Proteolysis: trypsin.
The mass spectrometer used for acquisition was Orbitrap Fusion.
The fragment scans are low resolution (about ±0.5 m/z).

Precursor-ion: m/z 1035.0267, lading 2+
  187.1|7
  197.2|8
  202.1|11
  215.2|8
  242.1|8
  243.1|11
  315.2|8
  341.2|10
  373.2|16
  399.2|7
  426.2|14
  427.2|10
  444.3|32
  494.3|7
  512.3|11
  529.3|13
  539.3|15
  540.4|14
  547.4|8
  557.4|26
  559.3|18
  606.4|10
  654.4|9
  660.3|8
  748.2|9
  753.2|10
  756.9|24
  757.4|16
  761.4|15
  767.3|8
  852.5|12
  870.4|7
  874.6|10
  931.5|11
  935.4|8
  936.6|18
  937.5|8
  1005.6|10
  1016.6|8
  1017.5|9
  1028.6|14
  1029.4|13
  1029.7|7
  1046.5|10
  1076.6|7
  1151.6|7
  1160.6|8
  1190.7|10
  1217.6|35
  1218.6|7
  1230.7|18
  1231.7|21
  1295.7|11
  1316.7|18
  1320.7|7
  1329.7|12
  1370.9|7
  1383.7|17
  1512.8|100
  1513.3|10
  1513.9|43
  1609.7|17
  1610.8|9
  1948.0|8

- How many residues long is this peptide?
  20 residues in total.

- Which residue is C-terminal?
  K (lysine).

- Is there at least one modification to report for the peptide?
  No, nothing to report.

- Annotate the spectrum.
  215.2  a2
243.1  b2
315.2  y3-H2O
426.2  b4-H2O
444.3  b4
529.3  a5
539.3  b5-H2O
557.4  b5
559.3  y5
654.4  b6
660.3  y6
756.9  y15^2
761.4  y7
852.5  b8
870.4  y17^2
874.6  y8
1005.6  b10-H2O
1028.6  y10-H2O
1046.5  y10
1160.6  y11
1217.6  y12
1218.6  y12 iso1
1316.7  y13
1512.8  y15

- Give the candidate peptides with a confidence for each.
  #1 EISNIPVVGNGDITTPEDAK	98%

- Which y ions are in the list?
  y5, y6, y7, y8, y10, y11, y12, y13, y15 and y17.

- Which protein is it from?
  TIM-barrel protein, nifR3 family (Nmar_1525, A9A4W7), residues 195 to 214.